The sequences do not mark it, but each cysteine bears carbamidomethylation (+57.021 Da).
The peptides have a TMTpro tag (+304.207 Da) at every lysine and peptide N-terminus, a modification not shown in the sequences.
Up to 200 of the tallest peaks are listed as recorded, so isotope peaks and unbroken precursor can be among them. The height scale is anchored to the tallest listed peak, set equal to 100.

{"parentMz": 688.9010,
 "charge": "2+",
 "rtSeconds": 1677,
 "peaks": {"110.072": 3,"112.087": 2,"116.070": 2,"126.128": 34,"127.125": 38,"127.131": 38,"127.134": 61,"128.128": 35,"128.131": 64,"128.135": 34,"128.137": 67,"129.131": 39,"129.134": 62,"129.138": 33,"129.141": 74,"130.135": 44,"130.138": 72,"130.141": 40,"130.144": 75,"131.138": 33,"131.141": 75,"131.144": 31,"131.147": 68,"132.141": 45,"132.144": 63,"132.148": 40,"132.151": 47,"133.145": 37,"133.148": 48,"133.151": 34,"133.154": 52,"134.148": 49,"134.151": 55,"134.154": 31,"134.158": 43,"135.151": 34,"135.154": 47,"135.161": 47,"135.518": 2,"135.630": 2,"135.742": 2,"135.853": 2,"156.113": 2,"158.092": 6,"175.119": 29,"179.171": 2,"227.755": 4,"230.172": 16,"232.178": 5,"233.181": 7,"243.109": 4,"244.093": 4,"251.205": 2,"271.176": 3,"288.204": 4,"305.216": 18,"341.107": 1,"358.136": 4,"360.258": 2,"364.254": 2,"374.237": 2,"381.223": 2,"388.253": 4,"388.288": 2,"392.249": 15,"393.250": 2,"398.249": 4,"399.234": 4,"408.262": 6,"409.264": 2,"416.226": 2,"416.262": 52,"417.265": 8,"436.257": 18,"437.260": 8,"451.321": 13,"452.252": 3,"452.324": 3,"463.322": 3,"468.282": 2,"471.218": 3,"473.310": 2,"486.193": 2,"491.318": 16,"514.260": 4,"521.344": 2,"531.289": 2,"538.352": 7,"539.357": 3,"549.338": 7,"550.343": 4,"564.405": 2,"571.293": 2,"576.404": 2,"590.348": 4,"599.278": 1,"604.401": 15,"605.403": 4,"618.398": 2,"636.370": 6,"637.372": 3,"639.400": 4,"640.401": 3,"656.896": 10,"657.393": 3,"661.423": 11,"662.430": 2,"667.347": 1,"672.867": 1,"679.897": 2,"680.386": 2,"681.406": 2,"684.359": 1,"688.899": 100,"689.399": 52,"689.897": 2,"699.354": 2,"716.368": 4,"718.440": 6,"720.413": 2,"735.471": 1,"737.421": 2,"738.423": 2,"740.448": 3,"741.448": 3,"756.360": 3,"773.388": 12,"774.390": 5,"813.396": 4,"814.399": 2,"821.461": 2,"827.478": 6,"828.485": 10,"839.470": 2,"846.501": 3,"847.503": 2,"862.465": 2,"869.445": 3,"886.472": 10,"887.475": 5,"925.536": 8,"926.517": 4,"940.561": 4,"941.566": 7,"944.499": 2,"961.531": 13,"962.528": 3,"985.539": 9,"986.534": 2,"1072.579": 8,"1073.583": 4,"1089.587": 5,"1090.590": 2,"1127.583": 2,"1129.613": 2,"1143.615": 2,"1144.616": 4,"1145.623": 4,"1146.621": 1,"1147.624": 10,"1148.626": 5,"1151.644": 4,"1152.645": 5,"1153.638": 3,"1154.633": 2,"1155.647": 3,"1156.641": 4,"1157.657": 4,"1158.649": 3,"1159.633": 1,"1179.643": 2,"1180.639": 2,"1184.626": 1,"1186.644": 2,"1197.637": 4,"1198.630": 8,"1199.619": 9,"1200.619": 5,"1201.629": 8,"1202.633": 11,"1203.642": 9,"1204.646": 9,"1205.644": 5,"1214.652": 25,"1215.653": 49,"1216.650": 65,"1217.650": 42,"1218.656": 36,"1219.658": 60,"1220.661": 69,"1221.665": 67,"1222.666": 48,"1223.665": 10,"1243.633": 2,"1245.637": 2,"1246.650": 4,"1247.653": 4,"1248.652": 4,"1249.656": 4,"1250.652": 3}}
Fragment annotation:
* 112.087 = immonium R-NH3
* 126.128 = tag reporter
* 127.125 = tag reporter
* 127.131 = tag reporter
* 127.134 = tag reporter
* 128.128 = tag reporter
* 128.131 = tag reporter
* 128.135 = tag reporter
* 128.137 = tag reporter
* 129.131 = tag reporter
* 129.134 = tag reporter
* 129.138 = tag reporter
* 129.141 = tag reporter
* 130.135 = tag reporter
* 130.138 = tag reporter
* 130.141 = tag reporter
* 130.144 = tag reporter
* 131.138 = tag reporter
* 131.141 = tag reporter
* 131.144 = tag reporter
* 131.147 = tag reporter
* 132.141 = tag reporter
* 132.144 = tag reporter
* 132.148 = tag reporter
* 132.151 = tag reporter
* 133.145 = tag reporter
* 133.148 = tag reporter
* 133.151 = tag reporter
* 133.154 = tag reporter
* 134.148 = tag reporter
* 134.151 = tag reporter
* 134.154 = tag reporter
* 134.158 = tag reporter
* 135.151 = tag reporter
* 135.154 = tag reporter
* 135.161 = tag reporter
* 158.092 = y1-NH3+
* 175.119 = y1+
* 243.109 = internal GGQ
* 271.176 = y2-NH3+
* 288.204 = y2+
* 305.216 = intact tag
* 358.136 = internal GGQD
* 364.254 = a1+
* 392.249 = b1+
* 393.250 = b1+ isotope
* 398.249 = y3-H2O+
* 399.234 = y3-NH3+
* 416.262 = y3+
* 417.265 = y3+ isotope
* 463.322 = a2+
* 473.310 = b2-H2O+
* 491.318 = b2+
* 514.260 = y4-NH3+
* 531.289 = y4+
* 576.404 = a3+
* 604.401 = b3+
* 605.403 = b3+ isotope
* 661.423 = b4+
* 662.430 = b4+ isotope
* 679.897 = p-H2O++
* 680.386 = p-NH3++
* 688.899 = p++
* 689.399 = p++ isotope
* 689.897 = p++ 2nd isotope
* 699.354 = y6-NH3+
* 716.368 = y6+
* 718.440 = b5+
* 756.360 = y7-NH3+
* 773.388 = y7+
* 774.390 = y7+ isotope
* 828.485 = b6-H2O+
* 846.501 = b6+
* 847.503 = b6+ isotope
* 869.445 = y8-NH3+
* 886.472 = y8+
* 887.475 = y8+ isotope
* 944.499 = b7-NH3+
* 961.531 = b7+
* 962.528 = b7+ isotope
* 985.539 = y9+
* 986.534 = y9+ isotope
* 1089.587 = b8+
* 1090.590 = b8+ isotope
ID: SVLGGQDQLR 0.90
Formula: C52[13C]7H102N16[15N]2O19 | Calculated monoisotopic mass: 1375.7744 Da | Precursor error: +9.5 ppm | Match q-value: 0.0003 | Protein match: WD repeat-containing protein 18 (WDR18, Q9BV38) | Observed mass: 1375.787 Da | Residues whose order the peaks leave open: none

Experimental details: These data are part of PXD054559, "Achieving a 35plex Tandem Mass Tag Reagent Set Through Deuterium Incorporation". Species sampled: Homo sapiens. Sample details: material: cells. Protease for the digest: trypsin. Fragmented by HCD.